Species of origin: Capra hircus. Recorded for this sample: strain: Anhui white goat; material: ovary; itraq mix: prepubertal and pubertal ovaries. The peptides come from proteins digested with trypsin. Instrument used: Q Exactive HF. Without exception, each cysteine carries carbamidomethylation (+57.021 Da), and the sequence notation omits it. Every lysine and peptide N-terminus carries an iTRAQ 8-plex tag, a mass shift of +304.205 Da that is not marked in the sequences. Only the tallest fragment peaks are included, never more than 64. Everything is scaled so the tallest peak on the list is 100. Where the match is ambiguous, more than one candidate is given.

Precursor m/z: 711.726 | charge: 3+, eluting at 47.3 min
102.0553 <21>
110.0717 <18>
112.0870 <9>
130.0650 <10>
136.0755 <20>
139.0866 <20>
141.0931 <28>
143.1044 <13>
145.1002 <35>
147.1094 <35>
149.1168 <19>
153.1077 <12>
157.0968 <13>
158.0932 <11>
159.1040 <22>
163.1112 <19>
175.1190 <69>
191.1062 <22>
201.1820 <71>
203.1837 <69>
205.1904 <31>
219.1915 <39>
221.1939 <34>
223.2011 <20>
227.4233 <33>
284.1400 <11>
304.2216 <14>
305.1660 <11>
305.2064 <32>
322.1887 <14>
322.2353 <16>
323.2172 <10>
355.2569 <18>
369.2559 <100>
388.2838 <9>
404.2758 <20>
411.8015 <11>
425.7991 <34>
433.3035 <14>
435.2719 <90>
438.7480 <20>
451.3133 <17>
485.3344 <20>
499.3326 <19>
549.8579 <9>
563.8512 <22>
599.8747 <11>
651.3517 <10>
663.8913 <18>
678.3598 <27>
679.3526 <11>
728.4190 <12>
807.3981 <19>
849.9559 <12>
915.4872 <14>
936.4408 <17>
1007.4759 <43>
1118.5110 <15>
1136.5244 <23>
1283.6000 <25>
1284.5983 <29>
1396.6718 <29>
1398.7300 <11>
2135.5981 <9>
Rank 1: KLFEAEEQDLFR (very strong, 99%)
Mods: only the fixed ones
Formula: C83[13C]14H153N23[15N]2O28
Theoretical neutral mass: 2132.1727 Da
Share of listed intensity explained: 44%
Bond coverage: 10 of 11
Neutral mass: 2132.156 Da
Matched peaks:
102.0553,imm E
112.0870,imm R-NH3
158.0932,y1-NH3
175.1190,y1
305.1660,y2-NH3
322.1887,y2
369.2559,b1²⁺
425.7991,b2²⁺
435.2719,y3
499.3326,b3²⁺
563.8512,b4²⁺
663.8913,b6²⁺
678.3598,y5
728.4190,b7²⁺
807.3981,y6
849.9559,b9²⁺
936.4408,y7
1007.4759,y8
1118.5110,y9-H2O
1136.5244,y9
1283.6000,y10
1284.5983,y10 iso1
1396.6718,y11